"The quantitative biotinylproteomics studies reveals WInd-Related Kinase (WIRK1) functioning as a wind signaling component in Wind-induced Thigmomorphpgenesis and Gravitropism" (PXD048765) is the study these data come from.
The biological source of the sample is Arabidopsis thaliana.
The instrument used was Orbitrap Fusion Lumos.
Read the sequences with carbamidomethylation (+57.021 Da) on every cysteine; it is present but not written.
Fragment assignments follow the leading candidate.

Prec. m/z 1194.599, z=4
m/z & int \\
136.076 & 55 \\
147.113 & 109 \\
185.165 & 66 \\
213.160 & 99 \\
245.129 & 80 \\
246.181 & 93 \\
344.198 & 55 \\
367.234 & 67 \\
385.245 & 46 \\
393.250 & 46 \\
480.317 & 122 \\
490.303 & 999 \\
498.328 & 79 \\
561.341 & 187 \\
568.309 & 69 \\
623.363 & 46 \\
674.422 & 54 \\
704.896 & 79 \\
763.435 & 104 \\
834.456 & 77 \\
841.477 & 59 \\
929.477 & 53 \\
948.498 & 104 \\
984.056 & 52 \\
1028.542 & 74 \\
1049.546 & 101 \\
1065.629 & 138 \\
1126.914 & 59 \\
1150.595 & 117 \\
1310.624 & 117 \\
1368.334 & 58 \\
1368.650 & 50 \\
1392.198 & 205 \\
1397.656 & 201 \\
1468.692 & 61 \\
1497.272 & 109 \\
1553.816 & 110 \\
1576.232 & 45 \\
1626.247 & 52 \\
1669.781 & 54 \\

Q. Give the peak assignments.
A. y(1) = 147.113; y(2) = 246.181; y(3) = 393.250; y(4) = 490.303; y(5) = 561.341; y(6) = 674.422; y(7) = 834.456; y(8) = 948.498; y(9) = 1049.546; y(10) = 1150.595; y(11) = 1310.624; y(12) = 1397.656; y(13) = 1468.692; y(15) = 1669.781; y(29)²⁺ = 1576.232; b(2) = 213.160; b(5) = 498.328; b(11) = 1065.629; b(15)²⁺ = 763.435; b(17)²⁺ = 841.477; b(27)²⁺ = 1392.198; b(29)²⁺ = 1497.272; b(30)²⁺ = 1553.816; b(33)³⁺ = 1126.914; b(5)-H2O = 480.317; b(13)-H2O²⁺ = 623.363; b(14)-H2O²⁺ = 704.896; a(2) = 185.165; int PF = 245.129; int PFV = 344.198; int PGKGDI = 568.309; immonium Y = 136.076

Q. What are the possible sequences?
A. VIITAPGKGDIPTYVVGVNADAYSHDEPIISNASCTTNCLAPFVK (99%)

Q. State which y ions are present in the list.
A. y1, y2, y3, y4, y5, y6, y7, y8, y9, y10, y11, y12, y13, y15 and y29.